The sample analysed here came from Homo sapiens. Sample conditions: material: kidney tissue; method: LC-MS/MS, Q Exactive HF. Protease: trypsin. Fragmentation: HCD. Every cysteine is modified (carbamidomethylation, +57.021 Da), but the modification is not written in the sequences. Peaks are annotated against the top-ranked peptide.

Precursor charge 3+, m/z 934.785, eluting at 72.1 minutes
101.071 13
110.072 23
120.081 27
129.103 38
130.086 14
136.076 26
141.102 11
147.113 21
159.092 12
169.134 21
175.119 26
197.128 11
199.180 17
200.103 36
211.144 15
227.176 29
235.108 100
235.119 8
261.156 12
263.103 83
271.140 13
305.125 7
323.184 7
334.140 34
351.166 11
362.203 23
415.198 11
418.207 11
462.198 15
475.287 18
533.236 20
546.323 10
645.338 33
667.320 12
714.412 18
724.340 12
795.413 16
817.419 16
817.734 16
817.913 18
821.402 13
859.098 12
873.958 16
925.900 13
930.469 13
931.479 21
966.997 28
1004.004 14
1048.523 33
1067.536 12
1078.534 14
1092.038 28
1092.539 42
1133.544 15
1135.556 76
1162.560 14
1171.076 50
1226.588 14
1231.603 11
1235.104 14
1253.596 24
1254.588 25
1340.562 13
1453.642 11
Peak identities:
  147.113 y1
  261.156 y2
  362.203 y3
  475.287 y4
  546.323 y5
  714.412 y7
  817.419 y15²⁺
  873.958 y16²⁺
  931.479 y17²⁺
  966.997 y18²⁺
  1048.523 y19²⁺
  1092.038 y20²⁺
  1135.556 y21²⁺
  1171.076 y22²⁺
  1235.104 y23²⁺
  263.103 b2
  334.140 b3
  462.198 b4
  533.236 b5
  129.103 y1-H2O
  130.086 y1-NH3
  1162.560 y22-NH3²⁺
  1226.588 y23-NH3²⁺
  235.108 a2
  200.103 internal AQ
  271.140 internal AQA
  418.207 internal FAQA
  101.071 immonium Q
  120.081 immonium F
  136.076 immonium Y
  817.913 y15²⁺ 13C
  1092.539 y20²⁺ 13C
Proposed peptide: DFAQASSYADIAVNSDRYNPAALTNK
Match probability: 99%
Mods: none | Chemical formula: C121H184N34O43 | Calculated monoisotopic mass: 2801.3257 Da | Share of listed intensity explained: 65% | Cleavages seen: 16 of 25 | Protein's organism: Homo sapiens | Precursor neutral mass: 2801.333 Da | Order not fixed by the main ion series: D1-F2, A12-N19, P20-A21